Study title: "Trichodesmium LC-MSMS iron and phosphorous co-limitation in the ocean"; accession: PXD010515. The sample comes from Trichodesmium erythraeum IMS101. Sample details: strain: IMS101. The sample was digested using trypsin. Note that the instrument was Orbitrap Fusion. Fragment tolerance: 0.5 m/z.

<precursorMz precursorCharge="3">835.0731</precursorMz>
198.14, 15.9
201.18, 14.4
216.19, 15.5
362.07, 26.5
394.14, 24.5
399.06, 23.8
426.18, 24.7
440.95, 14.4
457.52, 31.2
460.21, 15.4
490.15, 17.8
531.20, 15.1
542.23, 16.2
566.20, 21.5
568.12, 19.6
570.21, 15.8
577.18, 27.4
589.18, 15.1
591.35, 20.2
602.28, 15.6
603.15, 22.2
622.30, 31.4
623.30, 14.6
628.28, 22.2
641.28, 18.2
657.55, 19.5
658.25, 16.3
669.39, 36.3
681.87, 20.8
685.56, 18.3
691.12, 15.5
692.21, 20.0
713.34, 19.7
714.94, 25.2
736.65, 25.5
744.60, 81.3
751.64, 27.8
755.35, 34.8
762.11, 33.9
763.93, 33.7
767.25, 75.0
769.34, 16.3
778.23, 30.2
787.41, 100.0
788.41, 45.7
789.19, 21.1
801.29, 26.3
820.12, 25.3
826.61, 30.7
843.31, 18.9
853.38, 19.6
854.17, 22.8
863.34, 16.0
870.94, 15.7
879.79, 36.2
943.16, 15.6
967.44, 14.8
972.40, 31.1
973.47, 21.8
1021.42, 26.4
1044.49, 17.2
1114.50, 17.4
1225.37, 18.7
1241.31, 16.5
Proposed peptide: QSNC[+57.0215]IESIEAINTAGQPLSQSQK (90%)
Modifications: carbamidomethylation on C4
Precursor error: -1.8 ppm
Matched intensity: 25%
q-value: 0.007
Order not shown by the fragments: Q1-S2, N3-I5, E6-S7, I8-A14, G15-Q16, P17-L18, S19-Q20, S21-K23
Interpreted peaks:
787.41  y7
788.41  y7 M+1
972.40  y9
577.18  y5
362.07  y3
801.29  b7-H2O
394.14  y7²⁺
603.15  b5
973.47  y9 M+1
843.31  y16²⁺
490.15  y4 or b4
769.34  y7-H2O
216.19  b2